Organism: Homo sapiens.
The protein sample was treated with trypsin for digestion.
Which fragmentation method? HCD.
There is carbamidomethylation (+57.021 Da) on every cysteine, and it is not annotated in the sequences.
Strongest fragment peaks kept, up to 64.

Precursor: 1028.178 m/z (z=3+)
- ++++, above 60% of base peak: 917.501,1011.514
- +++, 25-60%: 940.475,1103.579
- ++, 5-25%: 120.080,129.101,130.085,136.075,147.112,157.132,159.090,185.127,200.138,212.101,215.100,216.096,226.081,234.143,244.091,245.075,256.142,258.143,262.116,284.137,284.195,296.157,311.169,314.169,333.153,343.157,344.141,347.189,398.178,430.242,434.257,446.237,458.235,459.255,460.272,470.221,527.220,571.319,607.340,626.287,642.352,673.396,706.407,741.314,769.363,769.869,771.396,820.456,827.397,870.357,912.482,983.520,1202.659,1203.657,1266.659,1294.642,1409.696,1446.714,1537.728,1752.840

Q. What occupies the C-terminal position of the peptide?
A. Lysine (K)

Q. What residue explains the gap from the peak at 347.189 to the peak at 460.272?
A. The spacing of 113.083 matches leucine or isoleucine (L/I), whose residue mass is 113.084.

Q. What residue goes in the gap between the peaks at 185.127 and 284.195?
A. Gap 99.068: valine (V), residue mass 99.068.

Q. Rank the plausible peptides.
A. ALVQDRQEAPWNEVDEVWPNVFIAEK - 99%

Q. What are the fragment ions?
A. immonium F (120.080), y1-H2O+ (129.101), y1-NH3+ (130.085), y1+ (147.112), a2+ (157.132), immonium W (159.090), b2+ (185.127), internal PN (212.101), internal VD (215.100), internal QD-CO (216.096), internal QD (244.091), internal DE (245.075), internal PW-CO (256.142), y2-H2O+ (258.143), internal PW (284.137), b3+ (284.195), internal IAE-H2O (296.157), internal PNV (311.169), internal IAE (314.169), internal VQD (343.157), internal EVD (344.141), y3+ (347.189), internal PWN (398.178), internal PNVF (458.235), y8++ (459.255), y4+ (460.272), internal PWNE (527.220), internal PNVFI (571.319), y5+ (607.340), internal PWNEV (626.287), internal PNVFIA (642.352), y6+ (706.407), internal PWNEVD (741.314), b13++ (769.363), b13++ M+1 (769.869), y7+ (820.456), a8+ (912.482), y8+ (917.501), b8+ (940.475), a9+ (983.520), b9+ (1011.514), y9+ (1103.579), b11+ (1294.642), y12+ (1446.714), b13+ (1537.728)

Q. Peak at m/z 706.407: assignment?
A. The peak at m/z 706.407 is assigned to y6+, which represents the last 6 residues (VFIAEK), charge 1+.

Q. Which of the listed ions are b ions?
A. b2, b3, b8, b9, b11 and b13.

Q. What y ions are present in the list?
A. y1, y3, y4, y5, y6, y7, y8, y9 and y12.

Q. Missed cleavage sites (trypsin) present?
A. Yes: after R6 (1 in all).